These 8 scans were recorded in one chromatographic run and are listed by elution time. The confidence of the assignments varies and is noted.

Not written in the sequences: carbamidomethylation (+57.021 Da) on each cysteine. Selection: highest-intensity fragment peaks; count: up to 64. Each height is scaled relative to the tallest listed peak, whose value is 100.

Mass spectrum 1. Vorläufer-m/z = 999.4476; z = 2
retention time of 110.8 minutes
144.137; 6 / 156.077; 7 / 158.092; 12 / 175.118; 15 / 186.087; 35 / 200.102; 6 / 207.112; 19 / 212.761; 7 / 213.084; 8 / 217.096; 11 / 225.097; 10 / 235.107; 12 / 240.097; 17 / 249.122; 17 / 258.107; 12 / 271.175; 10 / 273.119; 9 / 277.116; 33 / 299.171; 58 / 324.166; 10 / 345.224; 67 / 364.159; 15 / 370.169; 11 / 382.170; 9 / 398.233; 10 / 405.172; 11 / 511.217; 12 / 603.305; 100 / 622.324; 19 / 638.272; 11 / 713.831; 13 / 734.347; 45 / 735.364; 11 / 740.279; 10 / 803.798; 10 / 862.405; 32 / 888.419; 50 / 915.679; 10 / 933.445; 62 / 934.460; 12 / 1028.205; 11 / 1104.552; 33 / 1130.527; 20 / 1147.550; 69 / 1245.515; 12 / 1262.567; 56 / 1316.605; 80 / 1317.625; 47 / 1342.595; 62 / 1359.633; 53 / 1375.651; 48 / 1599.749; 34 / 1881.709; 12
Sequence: FSFEQPDGR[+0.9840]AQMPTTER (confidence 98%)
Precursor error: -7.1 ppm
Explained intensity: 51%
Annotation:
144.137; 6 = n/a / 156.077; 7 = n/a / 158.092; 12 = y(1)-NH3 / 175.118; 15 = y(1) / 186.087; 35 = n/a / 200.102; 6 = int(AQ) / 207.112; 19 = a(2) / 212.761; 7 = n/a / 213.084; 8 = int(PD) / 217.096; 11 = b(2)-H2O / 225.097; 10 = n/a / 235.107; 12 = b(2) / 240.097; 17 = int(EQ-H2O) / 249.122; 17 = int(FE-CO) / 258.107; 12 = int(EQ) / 271.175; 10 = n/a / 273.119; 9 = n/a / 277.116; 33 = int(FE) / 299.171; 58 = n/a / 324.166; 10 = n/a / 345.224; 67 = n/a / 364.159; 15 = b(3)-H2O / 370.169; 11 = n/a / 382.170; 9 = b(3) / 398.233; 10 = n/a / 405.172; 11 = int(FEQ) / 511.217; 12 = b(4) / 603.305; 100 = y(5) / 622.324; 19 = n/a / 638.272; 11 = n/a / 713.831; 13 = n/a / 734.347; 45 = y(6) / 735.364; 11 = n/a / 740.279; 10 = n/a / 803.798; 10 = n/a / 862.405; 32 = y(7) / 888.419; 50 = n/a / 915.679; 10 = n/a / 933.445; 62 = y(8) / 934.460; 12 = n/a / 1028.205; 11 = n/a / 1104.552; 33 = n/a / 1130.527; 20 = y(10)-NH3 / 1147.550; 69 = y(10) / 1245.515; 12 = n/a / 1262.567; 56 = y(11) / 1316.605; 80 = n/a / 1317.625; 47 = n/a / 1342.595; 62 = y(12)-NH3 / 1359.633; 53 = y(12) / 1375.651; 48 = n/a / 1599.749; 34 = n/a / 1881.709; 12 = n/a

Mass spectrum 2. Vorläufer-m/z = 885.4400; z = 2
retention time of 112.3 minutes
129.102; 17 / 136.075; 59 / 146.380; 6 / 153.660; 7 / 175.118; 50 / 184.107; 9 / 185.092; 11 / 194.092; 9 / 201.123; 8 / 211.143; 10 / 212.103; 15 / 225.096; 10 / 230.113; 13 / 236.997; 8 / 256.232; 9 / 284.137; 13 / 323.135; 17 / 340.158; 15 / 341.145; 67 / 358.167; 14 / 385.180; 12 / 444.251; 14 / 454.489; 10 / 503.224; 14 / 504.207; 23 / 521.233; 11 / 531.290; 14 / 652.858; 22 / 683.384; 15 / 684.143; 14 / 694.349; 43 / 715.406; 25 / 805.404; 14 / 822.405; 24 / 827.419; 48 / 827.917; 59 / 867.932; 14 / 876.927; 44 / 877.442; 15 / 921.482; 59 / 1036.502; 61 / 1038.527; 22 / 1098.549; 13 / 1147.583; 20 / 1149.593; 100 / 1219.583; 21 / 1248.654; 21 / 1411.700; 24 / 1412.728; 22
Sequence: QTQYVLDVQYSPTAR with an M+1 precursor (confidence 90%)
Explained intensity: 56%
Annotation:
129.102; 17 = n/a / 136.075; 59 = imm(Y) / 146.380; 6 = n/a / 153.660; 7 = n/a / 175.118; 50 = y(1) / 184.107; 9 = n/a / 185.092; 11 = int(SP) / 194.092; 9 = n/a / 201.123; 8 = n/a / 211.143; 10 = n/a / 212.103; 15 = b(2)-H2O / 225.096; 10 = n/a / 230.113; 13 = b(2) / 236.997; 8 = n/a / 256.232; 9 = n/a / 284.137; 13 = n/a / 323.135; 17 = n/a / 340.158; 15 = b(3)-H2O / 341.145; 67 = b(3)-NH3 / 358.167; 14 = b(3) / 385.180; 12 = n/a / 444.251; 14 = y(4) / 454.489; 10 = n/a / 503.224; 14 = b(4)-H2O / 504.207; 23 = b(4)-NH3 / 521.233; 11 = b(4) / 531.290; 14 = y(5) / 652.858; 22 = n/a / 683.384; 15 = n/a / 684.143; 14 = n/a / 694.349; 43 = y(6) / 715.406; 25 = n/a / 805.404; 14 = n/a / 822.405; 24 = y(7) / 827.419; 48 = n/a / 827.917; 59 = n/a / 867.932; 14 = n/a / 876.927; 44 = n/a / 877.442; 15 = n/a / 921.482; 59 = y(8) / 1036.502; 61 = y(9) / 1038.527; 22 = n/a / 1098.549; 13 = n/a / 1147.583; 20 = n/a / 1149.593; 100 = y(10) / 1219.583; 21 = n/a / 1248.654; 21 = y(11) / 1411.700; 24 = y(12) / 1412.728; 22 = n/a

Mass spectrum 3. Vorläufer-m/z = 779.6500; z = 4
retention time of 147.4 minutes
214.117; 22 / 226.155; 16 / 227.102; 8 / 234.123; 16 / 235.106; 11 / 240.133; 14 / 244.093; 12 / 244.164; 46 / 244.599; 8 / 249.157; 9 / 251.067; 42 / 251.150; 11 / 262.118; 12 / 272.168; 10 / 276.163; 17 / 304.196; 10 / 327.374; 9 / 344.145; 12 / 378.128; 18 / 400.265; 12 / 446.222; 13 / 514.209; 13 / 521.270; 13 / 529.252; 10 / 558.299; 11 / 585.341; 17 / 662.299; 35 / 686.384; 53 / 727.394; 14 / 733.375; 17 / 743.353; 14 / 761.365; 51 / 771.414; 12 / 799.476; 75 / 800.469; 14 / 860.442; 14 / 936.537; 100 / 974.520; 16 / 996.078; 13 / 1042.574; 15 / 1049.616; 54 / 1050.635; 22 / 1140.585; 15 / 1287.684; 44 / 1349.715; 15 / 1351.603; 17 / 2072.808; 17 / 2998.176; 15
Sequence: TSKETDVVNFDDIASSENLLHLTANRPK with an M+1 precursor (confidence 90%)
Explained intensity: 63%
Annotation:
214.117; 22 = int(VN) / 226.155; 16 = y(2)-H2O / 227.102; 8 = n/a / 234.123; 16 = int(NF-CO) / 235.106; 11 = n/a / 240.133; 14 = n/a / 244.093; 12 = int(EN) / 244.164; 46 = y(2) / 244.599; 8 = n/a / 249.157; 9 = n/a / 251.067; 42 = n/a / 251.150; 11 = int(LH) / 262.118; 12 = int(NF) / 272.168; 10 = n/a / 276.163; 17 = n/a / 304.196; 10 = n/a / 327.374; 9 = n/a / 344.145; 12 = int(DDI) / 378.128; 18 = int(FDD) / 400.265; 12 = y(3) / 446.222; 13 = b(4) / 514.209; 13 = n/a / 521.270; 13 = n/a / 529.252; 10 = b(5)-H2O / 558.299; 11 = n/a / 585.341; 17 = y(5) / 662.299; 35 = b(6) / 686.384; 53 = y(6) / 727.394; 14 = n/a / 733.375; 17 = a(7) / 743.353; 14 = b(7)-H2O / 761.365; 51 = b(7) / 771.414; 12 = n/a / 799.476; 75 = y(7) / 800.469; 14 = n/a / 860.442; 14 = b(8) / 936.537; 100 = y(8) / 974.520; 16 = n/a / 996.078; 13 = n/a / 1042.574; 15 = n/a / 1049.616; 54 = y(9) / 1050.635; 22 = n/a / 1140.585; 15 = n/a / 1287.684; 44 = n/a / 1349.715; 15 = n/a / 1351.603; 17 = b(12) / 2072.808; 17 = n/a / 2998.176; 15 = n/a

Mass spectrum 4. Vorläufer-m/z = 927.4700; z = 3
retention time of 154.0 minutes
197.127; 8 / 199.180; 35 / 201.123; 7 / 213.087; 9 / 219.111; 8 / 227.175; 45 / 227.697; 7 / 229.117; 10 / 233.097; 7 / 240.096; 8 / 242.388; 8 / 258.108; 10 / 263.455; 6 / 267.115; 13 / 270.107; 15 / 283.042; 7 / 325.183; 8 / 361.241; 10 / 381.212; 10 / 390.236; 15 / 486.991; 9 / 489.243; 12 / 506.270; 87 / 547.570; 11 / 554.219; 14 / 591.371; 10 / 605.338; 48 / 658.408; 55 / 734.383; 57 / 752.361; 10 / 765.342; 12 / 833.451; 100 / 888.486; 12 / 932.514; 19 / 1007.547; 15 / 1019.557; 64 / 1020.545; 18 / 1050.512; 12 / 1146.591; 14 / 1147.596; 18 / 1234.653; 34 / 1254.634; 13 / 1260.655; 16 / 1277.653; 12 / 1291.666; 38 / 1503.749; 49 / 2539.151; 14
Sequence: KTIQMGSFRIN[+0.9840]PDGSQSVVEVPYAR (confidence 45%); alternatively KTIQ[+0.9840]MGSFRINPDGSQSVVEVPYAR (confidence 40%); alternatively KTIQMGSFR[+0.9840]INPDGSQSVVEVPYAR (confidence 5%)
Annotation (first sequence):
197.127; 8 = int(VP) / 199.180; 35 = n/a / 201.123; 7 = int(IN[+0.9840]-CO) / 213.087; 9 = int(N[+0.9840]P) / 219.111; 8 = n/a / 227.175; 45 = n/a / 227.697; 7 = n/a / 229.117; 10 = int(IN[+0.9840]) / 233.097; 7 = n/a / 240.096; 8 = n/a / 242.388; 8 = n/a / 258.108; 10 = n/a / 263.455; 6 = n/a / 267.115; 13 = n/a / 270.107; 15 = int(PDG) / 283.042; 7 = n/a / 325.183; 8 = n/a / 361.241; 10 = n/a / 381.212; 10 = n/a / 390.236; 15 = n/a / 486.991; 9 = n/a / 489.243; 12 = y(4)-NH3 / 506.270; 87 = y(4) / 547.570; 11 = n/a / 554.219; 14 = n/a / 591.371; 10 = n/a / 605.338; 48 = y(5) / 658.408; 55 = n/a / 734.383; 57 = y(6) / 752.361; 10 = y(14)++ / 765.342; 12 = n/a / 833.451; 100 = y(7) / 888.486; 12 = n/a / 932.514; 19 = y(8) / 1007.547; 15 = n/a / 1019.557; 64 = y(9) / 1020.545; 18 = n/a / 1050.512; 12 = n/a / 1146.591; 14 = n/a / 1147.596; 18 = y(10) / 1234.653; 34 = y(11) / 1254.634; 13 = n/a / 1260.655; 16 = b(11)-NH3 / 1277.653; 12 = b(11) / 1291.666; 38 = y(12) / 1503.749; 49 = y(14) / 2539.151; 14 = n/a

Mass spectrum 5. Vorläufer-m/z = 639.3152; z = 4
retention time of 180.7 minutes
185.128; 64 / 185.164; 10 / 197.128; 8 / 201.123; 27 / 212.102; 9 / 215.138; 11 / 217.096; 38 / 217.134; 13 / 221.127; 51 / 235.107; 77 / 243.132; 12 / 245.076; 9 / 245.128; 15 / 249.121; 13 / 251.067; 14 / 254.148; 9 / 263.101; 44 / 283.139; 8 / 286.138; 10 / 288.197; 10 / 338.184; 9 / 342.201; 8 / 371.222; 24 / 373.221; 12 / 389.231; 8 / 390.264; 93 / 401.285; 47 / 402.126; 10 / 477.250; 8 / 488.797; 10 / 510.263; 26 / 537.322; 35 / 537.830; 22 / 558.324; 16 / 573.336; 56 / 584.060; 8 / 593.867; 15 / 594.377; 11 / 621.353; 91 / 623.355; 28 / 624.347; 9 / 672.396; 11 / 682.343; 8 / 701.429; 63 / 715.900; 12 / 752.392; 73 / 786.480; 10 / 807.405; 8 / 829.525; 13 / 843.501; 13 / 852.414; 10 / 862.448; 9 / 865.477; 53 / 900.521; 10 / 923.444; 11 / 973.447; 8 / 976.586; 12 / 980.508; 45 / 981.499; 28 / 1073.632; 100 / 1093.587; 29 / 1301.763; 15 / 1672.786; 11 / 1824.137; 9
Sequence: ALFDFN[+0.9840]GNDEEDLPFKKGDILR (confidence 75%); alternatively ALFDFNGN[+0.9840]DEEDLPFKKGDILR (confidence 15%)
Annotation (first sequence):
185.128; 64 = b(2) / 185.164; 10 = n/a / 197.128; 8 = n/a / 201.123; 27 = n/a / 212.102; 9 = n/a / 215.138; 11 = n/a / 217.096; 38 = n/a / 217.134; 13 = n/a / 221.127; 51 = n/a / 235.107; 77 = n/a / 243.132; 12 = n/a / 245.076; 9 = n/a / 245.128; 15 = n/a / 249.121; 13 = n/a / 251.067; 14 = n/a / 254.148; 9 = n/a / 263.101; 44 = n/a / 283.139; 8 = n/a / 286.138; 10 = int(GDI) / 288.197; 10 = n/a / 338.184; 9 = n/a / 342.201; 8 = int(DIL) / 371.222; 24 = n/a / 373.221; 12 = int(PFK) / 389.231; 8 = n/a / 390.264; 93 = n/a / 401.285; 47 = y(3) / 402.126; 10 = int(N[+0.9840]GND) / 477.250; 8 = n/a / 488.797; 10 = y(8)++ / 510.263; 26 = n/a / 537.322; 35 = y(9)++ / 537.830; 22 = n/a / 558.324; 16 = n/a / 573.336; 56 = y(5) / 584.060; 8 = n/a / 593.867; 15 = y(10)++ / 594.377; 11 = n/a / 621.353; 91 = n/a / 623.355; 28 = n/a / 624.347; 9 = n/a / 672.396; 11 = n/a / 682.343; 8 = n/a / 701.429; 63 = y(6) / 715.900; 12 = y(12)++ / 752.392; 73 = n/a / 786.480; 10 = n/a / 807.405; 8 = n/a / 829.525; 13 = y(7) / 843.501; 13 = n/a / 852.414; 10 = n/a / 862.448; 9 = n/a / 865.477; 53 = n/a / 900.521; 10 = n/a / 923.444; 11 = n/a / 973.447; 8 = n/a / 976.586; 12 = y(8) / 980.508; 45 = n/a / 981.499; 28 = n/a / 1073.632; 100 = y(9) / 1093.587; 29 = n/a / 1301.763; 15 = y(11) / 1672.786; 11 = n/a / 1824.137; 9 = n/a

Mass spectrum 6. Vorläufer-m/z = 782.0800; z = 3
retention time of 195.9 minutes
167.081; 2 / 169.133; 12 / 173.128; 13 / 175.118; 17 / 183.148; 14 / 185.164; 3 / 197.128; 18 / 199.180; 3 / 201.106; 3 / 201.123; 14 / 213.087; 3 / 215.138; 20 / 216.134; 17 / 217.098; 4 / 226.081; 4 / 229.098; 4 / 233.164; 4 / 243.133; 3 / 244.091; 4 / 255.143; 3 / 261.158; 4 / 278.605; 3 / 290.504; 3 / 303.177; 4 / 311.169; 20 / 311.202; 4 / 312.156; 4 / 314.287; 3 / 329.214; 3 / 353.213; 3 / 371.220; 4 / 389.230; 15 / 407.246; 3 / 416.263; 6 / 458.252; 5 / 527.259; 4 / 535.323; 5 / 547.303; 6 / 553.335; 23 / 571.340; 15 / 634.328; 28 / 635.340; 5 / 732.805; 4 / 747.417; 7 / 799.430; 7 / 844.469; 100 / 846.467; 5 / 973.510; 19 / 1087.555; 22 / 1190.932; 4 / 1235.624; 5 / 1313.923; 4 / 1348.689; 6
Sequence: ELSKIPMPVNFNEPLSMLQR with an M+1 precursor (confidence 90%)
Explained intensity: 77%
Annotation:
167.081; 2 = n/a / 169.133; 12 = int(PV-CO) / 173.128; 13 = int(LS-CO) / 175.118; 17 = y(1) / 183.148; 14 = n/a / 185.164; 3 = n/a / 197.128; 18 = int(PV) / 199.180; 3 = n/a / 201.106; 3 = int(PM-CO) / 201.123; 14 = int(LS) / 213.087; 3 = n/a / 215.138; 20 = a(2) / 216.134; 17 = int(SK) / 217.098; 4 = n/a / 226.081; 4 = int(NE-H2O) / 229.098; 4 = int(PM) / 233.164; 4 = n/a / 243.133; 3 = b(2) / 244.091; 4 = int(NE) / 255.143; 3 = n/a / 261.158; 4 = n/a / 278.605; 3 = n/a / 290.504; 3 = n/a / 303.177; 4 = y(2) / 311.169; 20 = int(PVN) / 311.202; 4 = n/a / 312.156; 4 = b(3)-H2O / 314.287; 3 = n/a / 329.214; 3 = n/a / 353.213; 3 = n/a / 371.220; 4 = n/a / 389.230; 15 = n/a / 407.246; 3 = n/a / 416.263; 6 = y(3) / 458.252; 5 = b(4) / 527.259; 4 = n/a / 535.323; 5 = n/a / 547.303; 6 = y(4) / 553.335; 23 = b(5)-H2O / 571.340; 15 = b(5) / 634.328; 28 = y(5) / 635.340; 5 = n/a / 732.805; 4 = n/a / 747.417; 7 = y(6) / 799.430; 7 = b(7) / 844.469; 100 = y(7) / 846.467; 5 = n/a / 973.510; 19 = y(8) / 1087.555; 22 = y(9) / 1190.932; 4 = n/a / 1235.624; 5 = n/a / 1313.923; 4 = n/a / 1348.689; 6 = y(11)

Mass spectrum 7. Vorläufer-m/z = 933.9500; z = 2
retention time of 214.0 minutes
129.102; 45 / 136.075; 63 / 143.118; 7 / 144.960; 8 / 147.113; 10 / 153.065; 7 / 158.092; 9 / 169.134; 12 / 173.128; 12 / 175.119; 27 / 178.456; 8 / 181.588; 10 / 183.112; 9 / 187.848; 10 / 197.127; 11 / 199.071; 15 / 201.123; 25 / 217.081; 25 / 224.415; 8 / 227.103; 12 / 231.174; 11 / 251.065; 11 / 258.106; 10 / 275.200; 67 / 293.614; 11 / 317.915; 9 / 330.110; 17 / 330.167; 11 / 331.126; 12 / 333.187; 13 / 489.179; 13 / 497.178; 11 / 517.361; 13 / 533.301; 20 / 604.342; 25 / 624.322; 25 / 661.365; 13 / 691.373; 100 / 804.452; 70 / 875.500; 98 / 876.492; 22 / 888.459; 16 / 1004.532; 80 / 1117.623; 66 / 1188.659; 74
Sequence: DTMSDQALEALSASLGTR with an M+1 precursor (confidence 90%)
Explained intensity: 61%
Annotation:
129.102; 45 = n/a / 136.075; 63 = n/a / 143.118; 7 = n/a / 144.960; 8 = n/a / 147.113; 10 = n/a / 153.065; 7 = n/a / 158.092; 9 = y(1)-NH3 / 169.134; 12 = n/a / 173.128; 12 = int(LS-CO) / 175.119; 27 = y(1) / 178.456; 8 = n/a / 181.588; 10 = n/a / 183.112; 9 = int(LS-H2O) / 187.848; 10 = n/a / 197.127; 11 = n/a / 199.071; 15 = b(2)-H2O / 201.123; 25 = int(LS) / 217.081; 25 = b(2) / 224.415; 8 = n/a / 227.103; 12 = n/a / 231.174; 11 = n/a / 251.065; 11 = n/a / 258.106; 10 = n/a / 275.200; 67 = n/a / 293.614; 11 = n/a / 317.915; 9 = n/a / 330.110; 17 = b(3)-H2O / 330.167; 11 = n/a / 331.126; 12 = int(SDQ) / 333.187; 13 = y(3) / 489.179; 13 = n/a / 497.178; 11 = n/a / 517.361; 13 = n/a / 533.301; 20 = y(5) / 604.342; 25 = y(6) / 624.322; 25 = n/a / 661.365; 13 = n/a / 691.373; 100 = y(7) / 804.452; 70 = y(8) / 875.500; 98 = y(9) / 876.492; 22 = n/a / 888.459; 16 = n/a / 1004.532; 80 = y(10) / 1117.623; 66 = y(11) / 1188.659; 74 = y(12)

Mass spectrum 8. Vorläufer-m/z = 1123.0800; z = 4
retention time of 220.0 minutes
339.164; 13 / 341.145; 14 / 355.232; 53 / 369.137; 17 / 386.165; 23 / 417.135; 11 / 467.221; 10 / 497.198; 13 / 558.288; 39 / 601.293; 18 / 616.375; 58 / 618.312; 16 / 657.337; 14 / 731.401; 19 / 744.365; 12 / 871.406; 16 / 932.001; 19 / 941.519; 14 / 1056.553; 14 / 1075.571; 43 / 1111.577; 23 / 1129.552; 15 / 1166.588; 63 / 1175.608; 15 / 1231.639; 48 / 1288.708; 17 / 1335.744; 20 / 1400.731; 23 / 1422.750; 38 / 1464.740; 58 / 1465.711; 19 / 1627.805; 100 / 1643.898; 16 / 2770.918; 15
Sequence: LLQLKSEEMQTVQQ[+0.9840]EQLLQETQALQQSFLSEKDSLLQR (confidence 20%); alternatively LLQLKSEEMQTVQ[+0.9840]QEQLLQETQALQQSFLSEKDSLLQR (confidence 15%); alternatively LLQLKSEEMQTVQQEQ[+0.9840]LLQETQALQQSFLSEKDSLLQR (confidence 15%); alternatively LLQLKSEEMQTVQQEQLLQETQ[+0.9840]ALQQSFLSEKDSLLQR (confidence 15%)
Annotation (first sequence):
339.164; 13 = n/a / 341.145; 14 = n/a / 355.232; 53 = b(3) / 369.137; 17 = n/a / 386.165; 23 = n/a / 417.135; 11 = n/a / 467.221; 10 = n/a / 497.198; 13 = n/a / 558.288; 39 = n/a / 601.293; 18 = n/a / 616.375; 58 = y(5) / 618.312; 16 = n/a / 657.337; 14 = n/a / 731.401; 19 = y(6) / 744.365; 12 = n/a / 871.406; 16 = n/a / 932.001; 19 = y(16)++ / 941.519; 14 = b(8) / 1056.553; 14 = n/a / 1075.571; 43 = y(9) / 1111.577; 23 = n/a / 1129.552; 15 = n/a / 1166.588; 63 = y(20)-NH3++ / 1175.608; 15 = n/a / 1231.639; 48 = y(21)++ / 1288.708; 17 = n/a / 1335.744; 20 = n/a / 1400.731; 23 = b(12) / 1422.750; 38 = y(12) / 1464.740; 58 = n/a / 1465.711; 19 = n/a / 1627.805; 100 = n/a / 1643.898; 16 = n/a / 2770.918; 15 = n/a

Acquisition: Species sampled: Homo sapiens. Recorded for this sample: material: colon mucosa biopsy (sigmoid); clinical group: ulcerative colitis (non-inflamed tissue); method: nanoLC C18, Q Exactive Plus, positive DDA, label-free. The sample was digested using trypsin. MS2 fragmentation method: HCD.